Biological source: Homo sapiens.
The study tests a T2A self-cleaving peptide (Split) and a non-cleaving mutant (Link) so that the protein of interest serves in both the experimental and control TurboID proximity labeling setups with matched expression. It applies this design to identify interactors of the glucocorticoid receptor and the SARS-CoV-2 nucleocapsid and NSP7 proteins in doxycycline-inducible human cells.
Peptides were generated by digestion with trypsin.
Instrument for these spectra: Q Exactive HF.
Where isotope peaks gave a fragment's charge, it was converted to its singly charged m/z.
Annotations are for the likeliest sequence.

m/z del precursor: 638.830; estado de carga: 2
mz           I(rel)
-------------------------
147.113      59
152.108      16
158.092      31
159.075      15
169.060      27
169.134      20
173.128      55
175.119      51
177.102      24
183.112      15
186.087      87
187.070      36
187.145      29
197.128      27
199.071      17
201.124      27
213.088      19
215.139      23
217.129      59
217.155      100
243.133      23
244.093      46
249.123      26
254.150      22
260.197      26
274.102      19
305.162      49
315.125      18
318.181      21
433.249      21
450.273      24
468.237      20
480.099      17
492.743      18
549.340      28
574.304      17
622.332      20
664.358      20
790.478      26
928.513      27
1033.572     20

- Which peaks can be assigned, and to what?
  147.113 = y1+, 244.093 = b3+, 549.340 = y4+, 260.197 = y2+, 790.478 = y6+, 450.273 = y3+, 433.249 = y3-NH3+, 1033.572 = y9+

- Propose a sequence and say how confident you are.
  GGEGGELQVW(+3.99)IK, 90%

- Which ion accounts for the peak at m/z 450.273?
  The peak at m/z 450.273 is assigned to y3+, which represents the last 3 residues (WIK), charge 1+.